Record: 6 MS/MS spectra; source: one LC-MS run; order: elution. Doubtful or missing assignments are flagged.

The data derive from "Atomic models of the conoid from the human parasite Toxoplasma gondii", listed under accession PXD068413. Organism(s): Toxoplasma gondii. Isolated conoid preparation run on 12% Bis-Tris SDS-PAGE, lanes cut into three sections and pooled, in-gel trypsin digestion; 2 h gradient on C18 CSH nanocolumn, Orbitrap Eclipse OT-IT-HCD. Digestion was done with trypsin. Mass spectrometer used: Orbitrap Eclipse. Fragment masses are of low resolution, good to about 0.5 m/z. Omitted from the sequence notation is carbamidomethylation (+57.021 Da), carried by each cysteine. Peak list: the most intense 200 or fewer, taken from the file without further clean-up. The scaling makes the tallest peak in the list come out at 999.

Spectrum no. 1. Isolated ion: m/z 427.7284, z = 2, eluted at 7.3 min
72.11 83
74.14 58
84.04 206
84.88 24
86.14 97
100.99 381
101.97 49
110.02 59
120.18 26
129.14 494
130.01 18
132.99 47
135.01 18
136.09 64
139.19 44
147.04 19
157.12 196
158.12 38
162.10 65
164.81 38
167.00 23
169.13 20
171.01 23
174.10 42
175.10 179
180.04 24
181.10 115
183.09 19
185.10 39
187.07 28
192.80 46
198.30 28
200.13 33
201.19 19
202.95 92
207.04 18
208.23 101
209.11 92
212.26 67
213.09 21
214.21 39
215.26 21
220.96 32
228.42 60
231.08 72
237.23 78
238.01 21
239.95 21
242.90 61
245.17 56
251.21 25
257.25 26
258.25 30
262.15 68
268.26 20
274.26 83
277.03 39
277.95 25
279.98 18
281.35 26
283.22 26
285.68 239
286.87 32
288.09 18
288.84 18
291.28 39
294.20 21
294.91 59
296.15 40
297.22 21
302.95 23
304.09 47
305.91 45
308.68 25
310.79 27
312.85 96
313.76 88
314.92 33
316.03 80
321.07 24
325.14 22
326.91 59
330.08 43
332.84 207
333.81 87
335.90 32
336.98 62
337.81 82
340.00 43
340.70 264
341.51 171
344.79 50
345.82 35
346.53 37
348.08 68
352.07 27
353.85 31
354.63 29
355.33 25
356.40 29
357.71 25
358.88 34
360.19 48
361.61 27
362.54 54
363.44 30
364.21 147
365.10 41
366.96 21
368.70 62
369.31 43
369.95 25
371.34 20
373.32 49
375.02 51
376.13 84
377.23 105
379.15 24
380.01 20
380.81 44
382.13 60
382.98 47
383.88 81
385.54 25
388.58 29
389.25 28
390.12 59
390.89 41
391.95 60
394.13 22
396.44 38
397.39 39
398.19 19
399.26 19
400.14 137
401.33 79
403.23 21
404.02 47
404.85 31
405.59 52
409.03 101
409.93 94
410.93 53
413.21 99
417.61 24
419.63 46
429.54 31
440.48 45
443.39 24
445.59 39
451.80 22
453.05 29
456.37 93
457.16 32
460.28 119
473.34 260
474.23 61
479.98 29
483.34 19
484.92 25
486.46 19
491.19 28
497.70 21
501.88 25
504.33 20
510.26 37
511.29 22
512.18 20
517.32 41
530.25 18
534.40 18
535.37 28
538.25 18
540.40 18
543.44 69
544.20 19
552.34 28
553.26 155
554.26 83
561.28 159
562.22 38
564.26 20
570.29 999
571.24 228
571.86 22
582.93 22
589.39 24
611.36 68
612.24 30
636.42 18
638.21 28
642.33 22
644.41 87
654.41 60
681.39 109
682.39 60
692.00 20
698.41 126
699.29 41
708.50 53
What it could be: {"GVQPPNSR": "high"}
Elemental formula: C35H59N13O12; Calculated monoisotopic mass: 853.4406 Da; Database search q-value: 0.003; Measured neutral mass: 853.442 Da
Labelled peaks: 72.11 (imm(V)), 129.14 (a(2)), 157.12 (b(2)), 175.10 (y(1)), 262.15 (y(2)), 285.68 (y(5)^2), 364.21 (b(4)-H2O), 365.10 (b(4)-H2O+i), 376.13 (y(3)), 473.34 (y(4)), 474.23 (y(4)+i), 553.26 (y(5)-NH3), 570.29 (y(5)), 571.24 (y(5)+i), 681.39 (y(6)-NH3), 682.39 (y(6)-NH3+i), 698.41 (y(6)), 699.29 (y(6)+i)

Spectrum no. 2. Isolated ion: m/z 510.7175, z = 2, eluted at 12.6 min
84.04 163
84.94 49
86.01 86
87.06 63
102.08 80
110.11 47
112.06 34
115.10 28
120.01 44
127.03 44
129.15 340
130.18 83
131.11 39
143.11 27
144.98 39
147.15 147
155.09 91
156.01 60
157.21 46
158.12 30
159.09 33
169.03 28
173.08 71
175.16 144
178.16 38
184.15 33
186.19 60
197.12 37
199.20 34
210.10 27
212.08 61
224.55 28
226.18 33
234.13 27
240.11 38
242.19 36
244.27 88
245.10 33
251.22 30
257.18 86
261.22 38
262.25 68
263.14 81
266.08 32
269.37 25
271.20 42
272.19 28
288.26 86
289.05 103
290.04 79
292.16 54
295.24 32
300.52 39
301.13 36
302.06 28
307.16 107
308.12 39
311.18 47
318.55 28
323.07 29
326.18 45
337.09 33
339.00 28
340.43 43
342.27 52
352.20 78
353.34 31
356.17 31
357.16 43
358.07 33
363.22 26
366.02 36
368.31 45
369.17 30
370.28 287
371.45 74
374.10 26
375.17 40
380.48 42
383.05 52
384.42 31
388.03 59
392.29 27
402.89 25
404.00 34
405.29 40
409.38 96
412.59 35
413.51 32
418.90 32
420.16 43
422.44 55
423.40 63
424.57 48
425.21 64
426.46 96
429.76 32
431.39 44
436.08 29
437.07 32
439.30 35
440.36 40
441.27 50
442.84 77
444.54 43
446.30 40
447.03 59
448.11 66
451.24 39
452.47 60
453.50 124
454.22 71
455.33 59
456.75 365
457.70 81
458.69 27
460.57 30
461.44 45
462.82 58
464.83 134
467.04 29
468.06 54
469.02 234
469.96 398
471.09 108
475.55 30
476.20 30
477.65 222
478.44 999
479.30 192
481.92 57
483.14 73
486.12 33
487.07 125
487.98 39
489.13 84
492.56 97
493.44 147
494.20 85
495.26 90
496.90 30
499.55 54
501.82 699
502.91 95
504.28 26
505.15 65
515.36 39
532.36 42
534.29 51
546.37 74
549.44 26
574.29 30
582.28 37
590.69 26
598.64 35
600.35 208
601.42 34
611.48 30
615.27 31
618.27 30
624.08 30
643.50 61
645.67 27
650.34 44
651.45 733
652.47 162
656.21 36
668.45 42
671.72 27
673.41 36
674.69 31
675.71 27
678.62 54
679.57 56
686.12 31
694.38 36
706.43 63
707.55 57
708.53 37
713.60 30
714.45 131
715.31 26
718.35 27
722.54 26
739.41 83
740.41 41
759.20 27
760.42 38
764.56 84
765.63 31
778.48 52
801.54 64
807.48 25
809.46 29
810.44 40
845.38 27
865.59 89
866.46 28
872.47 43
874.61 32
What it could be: no peptide assigned
Measured neutral mass: 1019.420 Da

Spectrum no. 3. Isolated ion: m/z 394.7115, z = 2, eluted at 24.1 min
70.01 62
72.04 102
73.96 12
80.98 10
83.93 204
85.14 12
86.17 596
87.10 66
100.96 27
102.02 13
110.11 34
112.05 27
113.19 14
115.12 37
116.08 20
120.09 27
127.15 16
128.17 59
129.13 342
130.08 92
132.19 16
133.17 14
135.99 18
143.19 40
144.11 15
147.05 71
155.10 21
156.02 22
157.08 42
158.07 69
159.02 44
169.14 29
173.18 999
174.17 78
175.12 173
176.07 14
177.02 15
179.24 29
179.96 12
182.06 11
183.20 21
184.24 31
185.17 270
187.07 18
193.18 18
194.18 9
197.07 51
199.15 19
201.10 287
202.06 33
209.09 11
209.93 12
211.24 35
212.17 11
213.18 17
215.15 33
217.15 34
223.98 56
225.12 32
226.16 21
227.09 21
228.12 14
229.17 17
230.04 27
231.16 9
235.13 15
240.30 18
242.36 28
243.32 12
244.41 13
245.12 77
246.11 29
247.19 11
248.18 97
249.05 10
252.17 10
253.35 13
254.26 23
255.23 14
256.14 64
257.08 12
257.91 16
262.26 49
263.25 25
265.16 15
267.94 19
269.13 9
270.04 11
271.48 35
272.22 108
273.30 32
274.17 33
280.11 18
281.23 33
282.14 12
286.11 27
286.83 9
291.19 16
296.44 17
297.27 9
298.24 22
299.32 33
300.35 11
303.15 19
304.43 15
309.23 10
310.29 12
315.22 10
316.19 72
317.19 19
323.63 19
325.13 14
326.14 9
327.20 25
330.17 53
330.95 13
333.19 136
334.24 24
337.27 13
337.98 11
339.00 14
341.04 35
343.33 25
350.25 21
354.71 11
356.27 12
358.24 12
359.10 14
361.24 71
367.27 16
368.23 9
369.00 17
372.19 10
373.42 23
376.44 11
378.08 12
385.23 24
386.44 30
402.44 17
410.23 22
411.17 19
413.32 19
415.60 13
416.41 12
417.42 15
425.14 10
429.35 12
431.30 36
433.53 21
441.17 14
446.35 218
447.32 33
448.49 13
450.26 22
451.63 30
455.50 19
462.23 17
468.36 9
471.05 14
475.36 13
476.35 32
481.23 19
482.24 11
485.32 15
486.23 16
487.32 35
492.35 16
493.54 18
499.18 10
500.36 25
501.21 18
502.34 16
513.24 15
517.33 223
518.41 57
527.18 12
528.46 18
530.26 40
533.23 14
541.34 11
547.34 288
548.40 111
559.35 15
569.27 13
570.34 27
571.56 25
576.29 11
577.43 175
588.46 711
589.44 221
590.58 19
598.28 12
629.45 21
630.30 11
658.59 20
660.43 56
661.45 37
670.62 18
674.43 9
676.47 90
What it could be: {"EAAAAVEK": "low"}
Measured neutral mass: 787.408 Da
Labelled peaks: 72.04 (imm(V)), 129.13 (y(1)-H2O), 173.18 (a(2)), 183.20 (b(2)-H2O), 201.10 (b(2)), 272.22 (b(3)), 446.35 (y(4)), 447.32 (y(4)+i), 500.36 (y(5)-NH3), 517.33 (y(5)), 518.41 (y(5)+i), 570.34 (y(6)-H2O), 588.46 (y(6)), 589.44 (y(6)+i)

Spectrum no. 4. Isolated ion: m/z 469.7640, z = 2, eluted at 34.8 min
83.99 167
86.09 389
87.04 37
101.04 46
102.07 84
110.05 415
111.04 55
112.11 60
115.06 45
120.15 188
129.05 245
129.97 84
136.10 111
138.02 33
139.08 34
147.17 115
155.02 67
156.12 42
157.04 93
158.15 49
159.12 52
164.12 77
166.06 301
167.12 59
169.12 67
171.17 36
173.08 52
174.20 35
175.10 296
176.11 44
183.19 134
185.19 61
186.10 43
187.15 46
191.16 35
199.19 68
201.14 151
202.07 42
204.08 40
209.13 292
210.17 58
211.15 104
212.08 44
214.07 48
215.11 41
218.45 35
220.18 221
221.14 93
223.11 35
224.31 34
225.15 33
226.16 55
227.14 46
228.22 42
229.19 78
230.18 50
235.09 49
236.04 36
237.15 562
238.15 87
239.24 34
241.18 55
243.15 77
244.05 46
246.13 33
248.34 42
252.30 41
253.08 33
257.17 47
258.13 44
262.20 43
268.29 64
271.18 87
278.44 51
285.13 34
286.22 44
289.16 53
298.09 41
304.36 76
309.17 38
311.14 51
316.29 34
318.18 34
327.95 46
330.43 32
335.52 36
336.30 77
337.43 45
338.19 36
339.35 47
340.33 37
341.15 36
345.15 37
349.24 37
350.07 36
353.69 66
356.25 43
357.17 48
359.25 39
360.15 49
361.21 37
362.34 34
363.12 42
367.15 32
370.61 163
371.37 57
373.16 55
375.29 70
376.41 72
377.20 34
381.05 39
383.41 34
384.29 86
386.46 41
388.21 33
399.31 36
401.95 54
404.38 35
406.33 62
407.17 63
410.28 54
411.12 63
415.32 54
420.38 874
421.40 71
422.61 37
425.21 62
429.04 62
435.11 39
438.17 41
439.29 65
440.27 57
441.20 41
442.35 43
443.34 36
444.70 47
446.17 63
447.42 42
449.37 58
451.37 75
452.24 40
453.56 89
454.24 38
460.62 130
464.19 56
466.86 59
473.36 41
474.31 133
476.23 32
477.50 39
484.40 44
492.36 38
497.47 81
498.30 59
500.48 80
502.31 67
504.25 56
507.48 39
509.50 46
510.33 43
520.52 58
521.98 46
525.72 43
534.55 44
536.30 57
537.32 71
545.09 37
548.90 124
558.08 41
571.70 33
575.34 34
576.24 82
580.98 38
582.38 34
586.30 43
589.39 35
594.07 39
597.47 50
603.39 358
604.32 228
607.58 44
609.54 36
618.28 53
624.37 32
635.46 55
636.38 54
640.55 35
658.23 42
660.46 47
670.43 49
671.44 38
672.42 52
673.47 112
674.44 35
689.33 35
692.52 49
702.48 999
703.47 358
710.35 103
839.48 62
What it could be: {"VHVEWLR": "moderate"}
Measured neutral mass: 937.513 Da
Labelled peaks: 86.09 (imm(L/I)), 110.05 (imm(H)), 157.04 (y(1)-H2O), 159.12 (imm(W)), 175.10 (y(1)), 209.13 (a(2)), 220.18 (b(2)-NH3), 237.15 (b(2)), 271.18 (y(2)-NH3), 318.18 (b(3)-H2O), 420.38 (y(6)^2), 460.62 (prec-H2O^2), 474.31 (y(3)), 603.39 (y(4)), 702.48 (y(5)), 703.47 (y(5)+i), 839.48 (y(6))

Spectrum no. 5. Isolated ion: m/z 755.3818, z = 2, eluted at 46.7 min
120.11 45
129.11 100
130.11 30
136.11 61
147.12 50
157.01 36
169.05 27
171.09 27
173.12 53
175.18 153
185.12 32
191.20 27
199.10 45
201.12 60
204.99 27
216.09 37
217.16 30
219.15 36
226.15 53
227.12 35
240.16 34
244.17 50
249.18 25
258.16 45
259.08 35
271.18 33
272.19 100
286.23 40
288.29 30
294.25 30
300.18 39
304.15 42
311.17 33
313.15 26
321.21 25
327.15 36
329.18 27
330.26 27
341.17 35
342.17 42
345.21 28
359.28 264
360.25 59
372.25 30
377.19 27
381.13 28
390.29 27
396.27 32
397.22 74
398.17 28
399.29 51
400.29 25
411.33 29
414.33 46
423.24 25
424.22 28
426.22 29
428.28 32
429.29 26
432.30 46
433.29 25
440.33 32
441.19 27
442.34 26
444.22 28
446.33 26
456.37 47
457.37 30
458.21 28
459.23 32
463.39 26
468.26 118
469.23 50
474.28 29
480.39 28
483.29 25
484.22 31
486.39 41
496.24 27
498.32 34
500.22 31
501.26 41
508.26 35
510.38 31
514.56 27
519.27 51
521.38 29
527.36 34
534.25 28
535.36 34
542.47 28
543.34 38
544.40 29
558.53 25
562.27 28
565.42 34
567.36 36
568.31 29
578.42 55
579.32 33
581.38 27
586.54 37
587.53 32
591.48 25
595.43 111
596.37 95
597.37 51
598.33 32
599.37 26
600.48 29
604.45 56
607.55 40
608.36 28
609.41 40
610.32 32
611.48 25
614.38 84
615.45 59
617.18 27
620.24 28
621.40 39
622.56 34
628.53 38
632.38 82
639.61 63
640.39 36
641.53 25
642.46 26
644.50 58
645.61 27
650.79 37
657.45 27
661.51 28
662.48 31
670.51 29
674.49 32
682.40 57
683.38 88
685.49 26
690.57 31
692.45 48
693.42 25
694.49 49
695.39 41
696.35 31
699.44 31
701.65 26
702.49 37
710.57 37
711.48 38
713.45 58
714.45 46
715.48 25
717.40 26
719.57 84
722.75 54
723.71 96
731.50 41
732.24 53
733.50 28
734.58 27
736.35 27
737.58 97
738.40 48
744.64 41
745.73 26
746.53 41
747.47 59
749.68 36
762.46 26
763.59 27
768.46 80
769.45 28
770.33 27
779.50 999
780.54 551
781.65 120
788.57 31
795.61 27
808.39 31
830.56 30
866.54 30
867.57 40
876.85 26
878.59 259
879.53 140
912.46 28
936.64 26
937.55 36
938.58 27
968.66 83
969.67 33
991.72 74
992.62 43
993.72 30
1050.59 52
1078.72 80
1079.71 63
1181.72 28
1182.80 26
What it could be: {"KESETGSFLVADAR": "low"}
Measured neutral mass: 1508.749 Da
Labelled peaks: 175.18 (y(1)), 432.30 (y(4)), 446.33 (a(4)), 468.26 (y(9)^2), 474.28 (b(4)), 614.38 (b(6)-H2O), 632.38 (b(6)), 644.50 (y(6)), 645.61 (y(6)+i), 719.57 (b(7)), 866.54 (b(8)), 878.59 (y(8)), 879.53 (y(8)+i), 1078.72 (b(10)), 1079.71 (b(10)+i)

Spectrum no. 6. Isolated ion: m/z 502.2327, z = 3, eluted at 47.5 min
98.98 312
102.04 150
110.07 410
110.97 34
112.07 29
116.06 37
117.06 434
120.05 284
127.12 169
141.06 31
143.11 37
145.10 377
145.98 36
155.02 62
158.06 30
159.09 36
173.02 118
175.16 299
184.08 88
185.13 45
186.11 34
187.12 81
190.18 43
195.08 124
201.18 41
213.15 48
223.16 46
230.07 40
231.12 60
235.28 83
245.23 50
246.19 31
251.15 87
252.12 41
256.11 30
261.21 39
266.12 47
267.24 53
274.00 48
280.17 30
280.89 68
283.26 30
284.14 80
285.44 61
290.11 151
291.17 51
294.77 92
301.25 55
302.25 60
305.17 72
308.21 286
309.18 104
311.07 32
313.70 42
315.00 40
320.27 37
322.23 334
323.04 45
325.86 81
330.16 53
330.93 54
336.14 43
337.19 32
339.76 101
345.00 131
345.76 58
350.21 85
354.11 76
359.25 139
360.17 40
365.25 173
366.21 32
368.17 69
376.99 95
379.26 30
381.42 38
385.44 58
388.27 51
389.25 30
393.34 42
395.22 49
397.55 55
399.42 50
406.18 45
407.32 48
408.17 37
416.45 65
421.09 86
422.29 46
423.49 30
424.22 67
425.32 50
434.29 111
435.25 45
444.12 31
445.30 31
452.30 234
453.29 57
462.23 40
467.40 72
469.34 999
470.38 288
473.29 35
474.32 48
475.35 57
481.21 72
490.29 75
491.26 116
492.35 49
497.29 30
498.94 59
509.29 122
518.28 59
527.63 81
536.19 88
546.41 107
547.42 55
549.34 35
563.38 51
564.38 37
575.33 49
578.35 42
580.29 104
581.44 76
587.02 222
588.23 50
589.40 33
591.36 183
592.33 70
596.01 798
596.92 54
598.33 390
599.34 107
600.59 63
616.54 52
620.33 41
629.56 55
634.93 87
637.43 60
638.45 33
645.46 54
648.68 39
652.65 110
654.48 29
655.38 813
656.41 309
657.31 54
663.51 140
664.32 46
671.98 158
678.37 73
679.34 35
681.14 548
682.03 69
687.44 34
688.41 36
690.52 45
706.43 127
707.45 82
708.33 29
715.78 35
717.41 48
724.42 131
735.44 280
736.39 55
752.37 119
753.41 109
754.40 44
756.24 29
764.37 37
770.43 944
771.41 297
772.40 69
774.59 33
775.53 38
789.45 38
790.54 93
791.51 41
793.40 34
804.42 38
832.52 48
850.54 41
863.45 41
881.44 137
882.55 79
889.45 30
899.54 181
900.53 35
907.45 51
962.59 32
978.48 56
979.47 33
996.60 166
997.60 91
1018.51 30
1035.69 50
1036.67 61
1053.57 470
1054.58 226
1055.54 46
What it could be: not identified
Measured neutral mass: 1503.676 Da